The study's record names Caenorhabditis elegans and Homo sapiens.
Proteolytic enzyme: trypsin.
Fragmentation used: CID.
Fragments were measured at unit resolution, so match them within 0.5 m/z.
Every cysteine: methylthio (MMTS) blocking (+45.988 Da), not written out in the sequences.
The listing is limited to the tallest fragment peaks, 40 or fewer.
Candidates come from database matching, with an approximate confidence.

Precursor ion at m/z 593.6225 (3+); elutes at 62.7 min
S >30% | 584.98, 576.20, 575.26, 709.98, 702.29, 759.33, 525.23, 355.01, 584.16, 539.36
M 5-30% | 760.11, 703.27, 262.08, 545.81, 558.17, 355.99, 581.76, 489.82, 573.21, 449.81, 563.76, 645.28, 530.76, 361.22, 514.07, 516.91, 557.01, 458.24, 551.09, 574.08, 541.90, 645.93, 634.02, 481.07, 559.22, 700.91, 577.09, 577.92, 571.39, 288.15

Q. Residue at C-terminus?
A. Arginine [R].

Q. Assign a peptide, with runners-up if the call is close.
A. FNVECKNPVEDGILR - almost certain

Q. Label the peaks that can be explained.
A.
| m/z | ion |
|---|---|
| 262.08 | b2 |
| 288.15 | y2 |
| 361.22 | b3 |
| 449.81 | y8^2+ |
| 458.24 | y4 |
| 489.82 | b8^2+ |
| 539.36 | b9^2+ |
| 573.21 | y5 |
| 645.28 | y11^2+ |
| 700.91 | y12-18^2+ |
| 702.29 | y6 |
| 703.27 | y6 iso1 |
| 709.98 | y12^2+ |
| 759.33 | y13^2+ |

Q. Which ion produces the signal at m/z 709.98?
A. m/z 709.98 = y12^2+; the last 12 residues (ECKNPVEDGILR), charge 2+.